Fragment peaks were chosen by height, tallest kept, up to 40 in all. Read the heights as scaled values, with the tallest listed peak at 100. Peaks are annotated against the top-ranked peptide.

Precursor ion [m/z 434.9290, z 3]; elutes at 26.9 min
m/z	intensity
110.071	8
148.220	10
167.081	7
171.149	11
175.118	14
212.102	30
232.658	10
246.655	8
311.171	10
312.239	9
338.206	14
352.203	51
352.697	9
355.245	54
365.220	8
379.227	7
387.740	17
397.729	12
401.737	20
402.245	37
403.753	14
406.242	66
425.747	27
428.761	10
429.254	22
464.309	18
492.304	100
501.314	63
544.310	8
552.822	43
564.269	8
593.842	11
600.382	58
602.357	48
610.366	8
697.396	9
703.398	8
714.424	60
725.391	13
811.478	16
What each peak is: H immonium at 110.071, a2 at 171.149, y1 at 175.118, int PN at 212.102, b4^2 at 246.655, int PNV at 311.171, b6^2 at 352.203, b3 at 355.245, y7-17^2 at 397.729, b7^2 at 401.737, y3 at 402.245, y7^2 at 406.242, prec-17^3 at 429.254, a4 at 464.309, b4 at 492.304, y4 at 501.314, y9-17^2 at 544.310, y9^2 at 552.822, y10-17^2 at 593.842, y5 at 600.382, y10^2 at 602.357, y6-17 at 697.396, b6 at 703.398, y6 at 714.424, y7 at 811.478
ID: VVRHPNVVNLR (confident)
Mods: none
Elemental formula: C57H99N21O14
Monoisotopic mass: 1301.7680 Da
Precursor error: -2.2 ppm
Matched intensity: 82%
Cleavages seen: 9 of 10
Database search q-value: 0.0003
Observed mass: 1301.765 Da
Residues the ladder does not order: N9-L10

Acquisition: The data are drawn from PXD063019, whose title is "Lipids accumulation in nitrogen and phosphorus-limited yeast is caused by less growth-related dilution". The study covers Yarrowia lipolytica and Rhodotorula toruloides. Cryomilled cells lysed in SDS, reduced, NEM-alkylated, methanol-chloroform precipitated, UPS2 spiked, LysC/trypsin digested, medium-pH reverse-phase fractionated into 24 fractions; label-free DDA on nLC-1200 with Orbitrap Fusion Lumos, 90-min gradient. Recorded for this sample: strain: IFO0880; material: cells; method: label-free data-dependent acquisition, Orbitrap Fusion Lumos. Digestion enzyme: trypsin. Fragmentation method: HCD.